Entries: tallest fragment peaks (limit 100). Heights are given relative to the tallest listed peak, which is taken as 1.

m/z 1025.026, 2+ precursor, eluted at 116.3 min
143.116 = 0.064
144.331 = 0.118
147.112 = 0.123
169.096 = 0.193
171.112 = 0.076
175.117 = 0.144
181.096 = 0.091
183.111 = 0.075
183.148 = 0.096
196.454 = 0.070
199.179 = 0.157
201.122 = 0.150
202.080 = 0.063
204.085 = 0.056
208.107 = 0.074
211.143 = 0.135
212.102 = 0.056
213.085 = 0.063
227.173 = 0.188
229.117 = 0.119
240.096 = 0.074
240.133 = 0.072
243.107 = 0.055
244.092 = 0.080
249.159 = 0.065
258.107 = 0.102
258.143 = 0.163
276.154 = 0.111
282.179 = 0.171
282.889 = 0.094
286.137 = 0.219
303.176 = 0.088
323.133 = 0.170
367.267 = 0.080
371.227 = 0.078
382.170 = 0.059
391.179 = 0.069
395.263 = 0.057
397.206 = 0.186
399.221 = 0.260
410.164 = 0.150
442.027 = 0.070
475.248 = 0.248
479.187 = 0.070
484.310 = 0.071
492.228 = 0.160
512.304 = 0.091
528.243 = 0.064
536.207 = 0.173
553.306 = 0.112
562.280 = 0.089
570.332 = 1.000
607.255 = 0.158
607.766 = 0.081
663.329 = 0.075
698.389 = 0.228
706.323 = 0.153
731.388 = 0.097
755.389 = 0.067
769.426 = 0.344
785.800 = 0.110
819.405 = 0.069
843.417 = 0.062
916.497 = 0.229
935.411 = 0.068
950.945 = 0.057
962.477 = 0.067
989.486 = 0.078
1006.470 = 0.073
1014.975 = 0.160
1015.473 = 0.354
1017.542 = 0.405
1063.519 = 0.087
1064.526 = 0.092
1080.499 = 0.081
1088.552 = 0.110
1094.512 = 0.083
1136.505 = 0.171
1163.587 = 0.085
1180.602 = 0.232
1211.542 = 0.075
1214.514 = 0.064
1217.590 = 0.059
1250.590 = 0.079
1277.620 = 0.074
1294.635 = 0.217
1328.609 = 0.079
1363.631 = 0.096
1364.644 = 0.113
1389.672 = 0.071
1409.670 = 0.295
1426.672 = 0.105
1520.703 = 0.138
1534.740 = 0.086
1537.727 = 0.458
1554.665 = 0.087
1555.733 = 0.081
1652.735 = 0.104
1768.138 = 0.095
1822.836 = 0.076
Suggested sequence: LLDGIQDNYTFAQPGIQR [0.99]
PTMs: none
Molecular formula: C91H141N25O29
Monoisotopic mass: 2048.0327 Da
Species: Sparus aurata
Precursor neutral mass: 2048.037 Da
Residues whose order the peaks leave open: D3-G4, P14-I16
Fragment ions:
ion	m/z
y1 +R	175.117
y2 +Q	303.176
y5 +PGI	570.332
y6 +Q	698.389
y7 +A	769.426
y8 +F	916.497
y9 +T	1017.542
y10 +Y	1180.602
y11 +N	1294.635
y12 +D	1409.670
y13 +Q	1537.727
b2 +LL	227.173
b4 +DG	399.221
b5 +I	512.304
b7 +QD	755.389
y5-17	553.306
y11-17	1277.620
y13-17	1520.703
b9-17	1015.473
a2	199.179
a4	371.227
a5	484.310
int GI-28	143.116
int GI	171.112
int LD-28	201.122
int LD	229.117
int QD	244.092
int LDG	286.137
Likely interfering peptide: IPAIDMQDVTAEVTSPSGSK, charge 2, m/z 1023.51; its peaks: y1 147.112, b2 211.143, b3 282.179, b4 395.263, y5 475.248, y6 562.280, y7 663.329, y10 962.477, y11 1063.519

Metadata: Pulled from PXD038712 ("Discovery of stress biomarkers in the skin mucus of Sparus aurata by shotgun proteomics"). Derived from Sparus aurata. The enzyme used for digestion was trypsin. The measurements were made on Q Exactive.